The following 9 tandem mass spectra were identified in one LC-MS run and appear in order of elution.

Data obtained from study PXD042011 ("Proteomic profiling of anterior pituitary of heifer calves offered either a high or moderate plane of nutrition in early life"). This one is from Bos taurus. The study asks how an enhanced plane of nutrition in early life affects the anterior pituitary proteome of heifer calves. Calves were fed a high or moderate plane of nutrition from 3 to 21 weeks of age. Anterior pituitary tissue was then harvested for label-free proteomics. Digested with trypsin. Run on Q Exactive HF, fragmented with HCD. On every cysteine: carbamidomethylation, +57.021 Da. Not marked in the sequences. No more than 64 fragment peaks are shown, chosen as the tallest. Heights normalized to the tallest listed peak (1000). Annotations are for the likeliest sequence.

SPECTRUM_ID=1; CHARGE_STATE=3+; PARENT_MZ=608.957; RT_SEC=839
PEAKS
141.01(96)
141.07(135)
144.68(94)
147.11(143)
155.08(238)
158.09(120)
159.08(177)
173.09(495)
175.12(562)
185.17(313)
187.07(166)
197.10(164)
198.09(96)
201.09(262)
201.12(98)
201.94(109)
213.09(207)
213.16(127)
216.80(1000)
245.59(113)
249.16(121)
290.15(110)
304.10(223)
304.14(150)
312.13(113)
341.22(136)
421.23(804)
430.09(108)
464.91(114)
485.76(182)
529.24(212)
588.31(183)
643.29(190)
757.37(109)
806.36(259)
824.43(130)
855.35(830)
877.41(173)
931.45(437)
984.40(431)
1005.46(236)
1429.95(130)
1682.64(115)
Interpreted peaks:
ion	m/z
y1	175.12
y5	588.31
y7^2	421.23
y8^2	485.76
y14^2	806.36
b5	529.24
b6	643.29
b8	855.35
b9	984.40
y1-17	158.09
y7-17	824.43
b2-17	197.10
b3-17	312.13
int. DA-28	159.08
int. AE-28	173.09
int. DA	187.07
int. AE	201.09
int. PD	213.09
Proposed peptides:
  GRDAENPDEPREGINR (highly likely, 90%)
Calculated mass: 1823.8511 Da; Share of listed intensity explained: 54%; Cleavages seen: 7 of 15

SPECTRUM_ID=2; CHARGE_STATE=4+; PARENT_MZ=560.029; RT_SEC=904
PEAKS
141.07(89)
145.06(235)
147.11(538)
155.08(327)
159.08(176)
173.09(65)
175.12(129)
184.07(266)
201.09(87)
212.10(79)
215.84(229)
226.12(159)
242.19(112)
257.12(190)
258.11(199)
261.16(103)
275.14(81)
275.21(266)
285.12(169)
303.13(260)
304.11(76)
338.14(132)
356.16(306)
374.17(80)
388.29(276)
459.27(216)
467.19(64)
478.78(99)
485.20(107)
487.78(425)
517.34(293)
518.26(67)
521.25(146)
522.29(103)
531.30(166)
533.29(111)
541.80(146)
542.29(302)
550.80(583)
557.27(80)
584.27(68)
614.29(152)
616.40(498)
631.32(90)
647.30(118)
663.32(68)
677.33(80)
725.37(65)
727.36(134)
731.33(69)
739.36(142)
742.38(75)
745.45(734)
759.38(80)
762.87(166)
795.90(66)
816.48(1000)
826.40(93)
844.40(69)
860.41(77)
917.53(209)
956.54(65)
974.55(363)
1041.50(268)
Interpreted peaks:
ion	m/z
y1	147.11
y2	261.16
y4	518.26
y5	647.30
y18^3	727.36
b11^2	631.32
b13^2	739.36
b14^2	795.90
b15^2	860.41
y6-18	742.38
a2	159.08
Proposed peptides:
  GEHQALRRPSEESLEQENK (highly likely, 90%)
Calculated mass: 2236.0832 Da; Share of listed intensity explained: 13%; Cleavages seen: 7 of 18

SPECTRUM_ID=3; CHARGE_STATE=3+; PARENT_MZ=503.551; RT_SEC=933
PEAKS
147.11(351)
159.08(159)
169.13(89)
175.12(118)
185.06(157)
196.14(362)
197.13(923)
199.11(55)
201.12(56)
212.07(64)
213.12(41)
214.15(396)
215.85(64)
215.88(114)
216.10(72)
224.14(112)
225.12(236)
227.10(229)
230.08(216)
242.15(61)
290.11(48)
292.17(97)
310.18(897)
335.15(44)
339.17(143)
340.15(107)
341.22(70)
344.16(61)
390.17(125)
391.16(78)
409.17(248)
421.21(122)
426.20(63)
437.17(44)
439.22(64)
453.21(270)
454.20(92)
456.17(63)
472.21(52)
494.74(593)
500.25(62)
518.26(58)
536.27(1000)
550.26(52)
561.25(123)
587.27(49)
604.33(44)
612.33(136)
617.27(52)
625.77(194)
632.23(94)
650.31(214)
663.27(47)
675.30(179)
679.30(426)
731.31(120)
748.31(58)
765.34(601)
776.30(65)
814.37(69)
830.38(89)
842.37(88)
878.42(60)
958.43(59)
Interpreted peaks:
ion	m/z
y1	175.12
y2	335.15
y3	472.21
y4	632.23
y5	731.31
y6	830.38
y7	958.43
y9^2	587.27
y3-18	454.20
Proposed peptides:
  DGYSQQVVCHCR (highly likely, 90%)
Calculated mass: 1507.6296 Da; Share of listed intensity explained: 6%; Cleavages seen: 8 of 11
Likely also present: QIDNPEYK (2+), giving y1 147.11, b2 242.15, y2 310.18, y3 439.22, y4 536.27, y5 650.31, y6 765.34, y7 878.42

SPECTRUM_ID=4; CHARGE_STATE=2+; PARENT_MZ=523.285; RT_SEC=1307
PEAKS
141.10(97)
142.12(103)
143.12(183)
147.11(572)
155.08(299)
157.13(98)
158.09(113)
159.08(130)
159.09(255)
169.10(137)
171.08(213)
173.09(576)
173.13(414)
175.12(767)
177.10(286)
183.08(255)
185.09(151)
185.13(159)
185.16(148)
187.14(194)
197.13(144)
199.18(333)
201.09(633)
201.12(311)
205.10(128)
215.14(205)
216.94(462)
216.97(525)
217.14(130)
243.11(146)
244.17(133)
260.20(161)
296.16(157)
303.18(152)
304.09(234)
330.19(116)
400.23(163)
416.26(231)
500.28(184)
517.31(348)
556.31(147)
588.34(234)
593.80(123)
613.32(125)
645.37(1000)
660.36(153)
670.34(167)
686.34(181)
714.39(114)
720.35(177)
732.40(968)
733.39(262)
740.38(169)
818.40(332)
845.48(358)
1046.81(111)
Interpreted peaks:
ion	m/z
y1	175.12
y2	303.18
y3	416.26
y4	517.31
y5	588.34
y6	645.37
y7	732.40
y8	845.48
b2	201.09
y1-17	158.09
y4-17	500.28
y7-18	714.39
b2-18	183.08
b3-18	296.16
a2	173.09
int. AL-28	157.13
int. LS-28	173.13
int. AL	185.13
int. TL-28	187.14
int. TL-18	197.13
int. LS	201.12
int. TL	215.14
Proposed peptides:
  EALSGATLQR (almost certain, 99%)
Calculated mass: 1044.5564 Da; Share of listed intensity explained: 52%; Cleavages seen: 8 of 9

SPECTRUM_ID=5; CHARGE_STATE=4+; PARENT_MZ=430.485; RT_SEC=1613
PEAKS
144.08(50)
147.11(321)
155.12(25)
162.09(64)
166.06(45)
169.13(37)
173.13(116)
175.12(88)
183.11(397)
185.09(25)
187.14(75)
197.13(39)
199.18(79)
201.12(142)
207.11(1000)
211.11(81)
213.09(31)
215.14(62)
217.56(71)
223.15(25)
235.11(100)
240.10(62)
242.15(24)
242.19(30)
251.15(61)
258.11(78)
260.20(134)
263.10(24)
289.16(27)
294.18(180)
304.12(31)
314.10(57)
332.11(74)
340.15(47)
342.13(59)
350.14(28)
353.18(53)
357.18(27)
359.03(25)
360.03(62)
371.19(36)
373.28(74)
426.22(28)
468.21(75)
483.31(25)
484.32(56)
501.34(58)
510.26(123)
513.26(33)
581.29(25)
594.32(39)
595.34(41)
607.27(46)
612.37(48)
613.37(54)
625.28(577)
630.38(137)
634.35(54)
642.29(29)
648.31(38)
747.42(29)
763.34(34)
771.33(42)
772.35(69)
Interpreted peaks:
ion	m/z
y1	175.12
y2	289.16
y3	426.22
y4	513.26
y5	642.29
y6	771.33
b2	251.15
b5	594.32
a2	223.15
Proposed peptides:
  IHTLELKLEESHNR (highly likely, 90%)
Calculated mass: 1717.9111 Da; Share of listed intensity explained: 6%; Cleavages seen: 8 of 13

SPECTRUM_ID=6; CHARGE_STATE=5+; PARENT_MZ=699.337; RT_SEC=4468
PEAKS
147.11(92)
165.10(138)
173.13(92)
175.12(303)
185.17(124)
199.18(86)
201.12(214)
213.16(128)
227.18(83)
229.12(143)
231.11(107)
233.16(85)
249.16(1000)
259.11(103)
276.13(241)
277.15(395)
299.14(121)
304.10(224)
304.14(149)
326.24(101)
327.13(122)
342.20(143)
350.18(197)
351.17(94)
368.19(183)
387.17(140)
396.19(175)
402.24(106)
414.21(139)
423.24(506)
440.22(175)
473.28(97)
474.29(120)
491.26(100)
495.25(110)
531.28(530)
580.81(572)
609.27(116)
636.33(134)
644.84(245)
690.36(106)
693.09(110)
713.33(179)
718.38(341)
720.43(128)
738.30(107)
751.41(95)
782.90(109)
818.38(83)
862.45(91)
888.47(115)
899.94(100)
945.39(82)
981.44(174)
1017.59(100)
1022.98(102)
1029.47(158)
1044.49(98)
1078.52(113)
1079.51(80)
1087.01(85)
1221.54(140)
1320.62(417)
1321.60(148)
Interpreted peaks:
ion	m/z
y1	175.12
y7^2	423.24
y9^2	531.28
y10^2	580.81
y11^2	644.84
y12^2	718.38
y13^2	782.90
y15^2	899.94
y17^2	1022.98
y18^2	1087.01
b2	277.15
b3	440.22
b5	690.36
b7	862.45
b10	1221.54
b11	1320.62
b17^2	1029.47
y11-17^2	636.33
y18-17^2	1078.52
a2	249.16
int. VT-28	173.13
int. VT	201.12
int. EV	229.12
int. FQ	276.13
int. YY-28	299.14
int. YY	327.13
int. YIH	414.21
Proposed peptides:
  IYYIHTADDEVKMDSFEFQVTDGRNPVFR (almost certain, 99%)
Calculated mass: 3491.6456 Da; Share of listed intensity explained: 60%; Cleavages seen: 15 of 28

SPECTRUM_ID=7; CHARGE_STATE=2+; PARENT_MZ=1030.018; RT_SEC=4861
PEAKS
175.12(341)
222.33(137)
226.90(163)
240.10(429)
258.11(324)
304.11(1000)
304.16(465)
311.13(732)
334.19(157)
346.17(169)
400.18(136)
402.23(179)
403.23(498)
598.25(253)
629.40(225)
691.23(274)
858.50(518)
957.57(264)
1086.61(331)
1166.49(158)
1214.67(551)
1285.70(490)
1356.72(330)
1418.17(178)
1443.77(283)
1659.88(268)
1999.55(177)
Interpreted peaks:
ion	m/z
y1	175.12
y2	304.16
y3	403.23
y5	629.40
y7	858.50
y8	957.57
y9	1086.61
y10	1214.67
y11	1285.70
y13	1443.77
y15	1659.88
b2	258.11
b4	400.18
b2-18	240.10
b3-18	311.13
b6-18	598.25
Proposed peptides:
  EQAADTSAAQEVTQLLVER (almost certain, 99%)
Calculated mass: 2058.0229 Da; Share of listed intensity explained: 68%; Cleavages seen: 12 of 18

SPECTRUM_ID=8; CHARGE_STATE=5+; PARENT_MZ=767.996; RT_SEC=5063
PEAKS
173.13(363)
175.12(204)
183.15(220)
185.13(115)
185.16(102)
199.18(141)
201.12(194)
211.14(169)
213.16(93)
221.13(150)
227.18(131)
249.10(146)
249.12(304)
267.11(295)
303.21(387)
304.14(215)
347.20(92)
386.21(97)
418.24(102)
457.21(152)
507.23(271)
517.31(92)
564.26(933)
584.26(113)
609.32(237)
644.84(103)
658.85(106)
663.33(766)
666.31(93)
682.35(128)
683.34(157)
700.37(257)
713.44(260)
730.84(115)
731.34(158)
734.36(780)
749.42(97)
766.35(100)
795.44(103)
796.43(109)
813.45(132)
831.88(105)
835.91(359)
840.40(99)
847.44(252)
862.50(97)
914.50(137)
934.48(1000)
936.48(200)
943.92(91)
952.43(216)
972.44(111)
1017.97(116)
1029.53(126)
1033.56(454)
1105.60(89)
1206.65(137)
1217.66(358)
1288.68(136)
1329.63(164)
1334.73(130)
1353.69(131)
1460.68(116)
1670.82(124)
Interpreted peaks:
ion	m/z
y1	175.12
y2	303.21
y3	418.24
y4	517.31
y6	713.44
y8	914.50
y9	1029.53
y12	1329.63
y13	1460.68
y13^2	730.84
y15	1670.82
y15^2	835.91
y18^3	683.34
b6	700.37
b7	813.45
b25^3	936.48
b5-17	584.26
b6-18	682.35
b7-18	795.44
b7-17	796.43
int. PLMD	457.21
y13^2 isotope	731.34
Proposed peptides:
  QKTENVLVDEPLIHATTYIPLMDNADSNPVVDKR (highly likely, 90%)
Calculated mass: 3834.9462 Da; Share of listed intensity explained: 27%; Cleavages seen: 13 of 33

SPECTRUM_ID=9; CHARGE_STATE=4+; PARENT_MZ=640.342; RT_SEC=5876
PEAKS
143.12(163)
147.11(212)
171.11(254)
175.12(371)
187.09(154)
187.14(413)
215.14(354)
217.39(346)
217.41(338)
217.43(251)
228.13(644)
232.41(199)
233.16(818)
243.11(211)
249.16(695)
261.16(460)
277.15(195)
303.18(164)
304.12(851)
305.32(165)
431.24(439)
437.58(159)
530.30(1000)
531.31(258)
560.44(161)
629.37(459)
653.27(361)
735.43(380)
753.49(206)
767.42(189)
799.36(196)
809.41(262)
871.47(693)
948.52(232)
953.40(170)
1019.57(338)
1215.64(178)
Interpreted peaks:
ion	m/z
y1	175.12
y3	303.18
y4	431.24
y5	530.30
y6	629.37
y8	871.47
b2	277.15
a2	249.16
Proposed peptides:
  YLNSFSHVGTGIVQAINQVVQGAR (highly likely, 90%)
Calculated mass: 2557.3401 Da; Share of listed intensity explained: 31%; Cleavages seen: 7 of 23